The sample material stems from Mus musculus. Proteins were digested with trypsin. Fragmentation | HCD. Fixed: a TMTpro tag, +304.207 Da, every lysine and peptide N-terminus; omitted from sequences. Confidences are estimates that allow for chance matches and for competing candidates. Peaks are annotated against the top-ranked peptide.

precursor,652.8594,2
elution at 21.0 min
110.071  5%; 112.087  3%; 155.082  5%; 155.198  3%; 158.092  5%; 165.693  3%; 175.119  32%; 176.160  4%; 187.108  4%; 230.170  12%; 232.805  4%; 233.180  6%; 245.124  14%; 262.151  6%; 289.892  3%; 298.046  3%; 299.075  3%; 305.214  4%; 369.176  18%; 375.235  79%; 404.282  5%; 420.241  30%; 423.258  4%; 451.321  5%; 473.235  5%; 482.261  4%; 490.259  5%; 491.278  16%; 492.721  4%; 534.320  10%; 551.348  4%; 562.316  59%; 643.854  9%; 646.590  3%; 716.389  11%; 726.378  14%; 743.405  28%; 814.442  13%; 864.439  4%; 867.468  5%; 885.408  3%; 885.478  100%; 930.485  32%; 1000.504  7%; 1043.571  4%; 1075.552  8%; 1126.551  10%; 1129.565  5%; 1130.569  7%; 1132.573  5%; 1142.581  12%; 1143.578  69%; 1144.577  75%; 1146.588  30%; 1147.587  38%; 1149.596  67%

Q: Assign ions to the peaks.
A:
m/z 112.09: Imm-R-NH3
m/z 155.08: int. PG
m/z 158.09: y1-NH3
m/z 175.12: y1
m/z 245.12: y2-NH3
m/z 262.15: y2
m/z 305.21: whole tag
m/z 369.18: int. PGVD
m/z 375.24: y3
m/z 420.24: b1
m/z 473.24: y4-NH3
m/z 482.26: int. PGVDL
m/z 490.26: y4
m/z 491.28: b2
m/z 534.32: a3
m/z 562.32: b3
m/z 643.85: precursor-H2O^2+
m/z 716.39: b5
m/z 726.38: y7-NH3
m/z 743.41: y7
m/z 814.44: y8
m/z 867.47: y9-H2O
m/z 885.48: y9
m/z 930.49: b7
m/z 1043.57: b8

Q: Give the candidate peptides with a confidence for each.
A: DAAPGVDLSR
Posterior probability: 99%

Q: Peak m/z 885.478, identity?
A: Identity of m/z 885.478: y9 - the last 9 residues (AAPGVDLSR), charge 1+.

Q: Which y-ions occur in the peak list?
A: y1, y2, y3, y4, y7, y8 and y9.

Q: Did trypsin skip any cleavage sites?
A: Zero missed sites.